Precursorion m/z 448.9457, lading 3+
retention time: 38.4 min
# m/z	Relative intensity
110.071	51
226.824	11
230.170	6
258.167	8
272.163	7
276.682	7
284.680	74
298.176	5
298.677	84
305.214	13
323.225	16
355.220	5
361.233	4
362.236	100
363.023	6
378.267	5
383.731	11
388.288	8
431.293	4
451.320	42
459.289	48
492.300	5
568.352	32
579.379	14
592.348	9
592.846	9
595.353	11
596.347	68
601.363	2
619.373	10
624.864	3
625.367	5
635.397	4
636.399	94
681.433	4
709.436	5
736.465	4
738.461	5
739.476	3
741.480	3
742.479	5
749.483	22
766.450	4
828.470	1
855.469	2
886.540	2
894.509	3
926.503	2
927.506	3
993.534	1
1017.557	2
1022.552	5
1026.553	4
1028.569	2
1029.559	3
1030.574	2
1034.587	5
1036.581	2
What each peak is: {"451.320": "y1 +K[+304.2071]", "579.379": "y2 +Q", "636.399": "y3 +G", "749.483": "y4 +I", "886.540": "y5 +H", "492.300": "y6++ +P", "362.236": "b1 +[+304.2071]-G", "459.289": "b2 +P", "596.347": "b3 +H", "298.677": "b3++", "709.436": "b4 +I", "355.220": "b4++", "766.450": "b5 +G", "383.731": "b5++", "894.509": "b6 +Q", "619.373": "y3-NH3", "431.293": "a2", "568.352": "a3", "681.433": "a4", "738.461": "a5", "110.071": "H immonium", "305.214": "whole tag"}
Peptide candidates: {"[+304.2071]-GPHIGQK[+304.2071]": "99%"}
Mods: a TMTpro tag on the N-terminus and a TMTpro tag on K7; Error: -1.3 ppm; Protein match: FHA domain-containing protein (Bd0473, Q6MQJ3); Species: Bdellovibrio bacteriovorus; Measured neutral mass: 1343.815 Da

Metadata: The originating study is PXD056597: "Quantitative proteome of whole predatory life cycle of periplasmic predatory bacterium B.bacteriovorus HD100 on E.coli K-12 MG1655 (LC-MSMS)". Species sampled: Bdellovibrio bacteriovorus HD100. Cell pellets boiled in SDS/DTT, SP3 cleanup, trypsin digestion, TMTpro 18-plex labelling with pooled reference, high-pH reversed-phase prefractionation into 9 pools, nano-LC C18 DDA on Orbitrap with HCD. Experimental condition: strain: HD100 and K-12 MG1655; material: cell pellet; genotype: wild type; medium: Ca/HEPES buffer. The sample was digested using trypsin. Acquired on Orbitrap Fusion Lumos.